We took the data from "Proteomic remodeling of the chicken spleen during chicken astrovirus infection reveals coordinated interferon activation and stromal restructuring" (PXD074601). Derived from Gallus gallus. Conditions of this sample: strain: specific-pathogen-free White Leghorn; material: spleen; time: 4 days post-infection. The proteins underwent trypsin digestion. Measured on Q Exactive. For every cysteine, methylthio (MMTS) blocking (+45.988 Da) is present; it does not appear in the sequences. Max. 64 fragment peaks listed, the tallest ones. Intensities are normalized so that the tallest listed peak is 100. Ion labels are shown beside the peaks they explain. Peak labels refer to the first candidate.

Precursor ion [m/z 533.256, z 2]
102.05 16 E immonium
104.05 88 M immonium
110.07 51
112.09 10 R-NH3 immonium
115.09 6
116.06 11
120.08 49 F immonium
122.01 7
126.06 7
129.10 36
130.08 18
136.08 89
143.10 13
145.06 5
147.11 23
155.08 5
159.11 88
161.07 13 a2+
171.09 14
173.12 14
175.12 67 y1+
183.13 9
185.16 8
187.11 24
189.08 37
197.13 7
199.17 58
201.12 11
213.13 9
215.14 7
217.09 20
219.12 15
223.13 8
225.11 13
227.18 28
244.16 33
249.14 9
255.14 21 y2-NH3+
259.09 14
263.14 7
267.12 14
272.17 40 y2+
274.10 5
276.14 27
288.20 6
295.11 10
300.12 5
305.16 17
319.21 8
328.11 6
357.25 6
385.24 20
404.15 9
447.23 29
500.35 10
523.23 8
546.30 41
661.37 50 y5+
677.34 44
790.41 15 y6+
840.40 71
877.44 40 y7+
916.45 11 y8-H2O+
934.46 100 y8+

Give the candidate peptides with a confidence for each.
MGSEEFLPR
P(correct): 99%
Next best: nothing close

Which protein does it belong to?
Ubiquitin-like modifier-activating enzyme 6 (UBA6, A0A8V0XNP1), residues 417 to 425.

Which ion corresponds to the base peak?
m/z 934.46 = y8+; the last 8 residues (GSEEFLPR), charge 1+.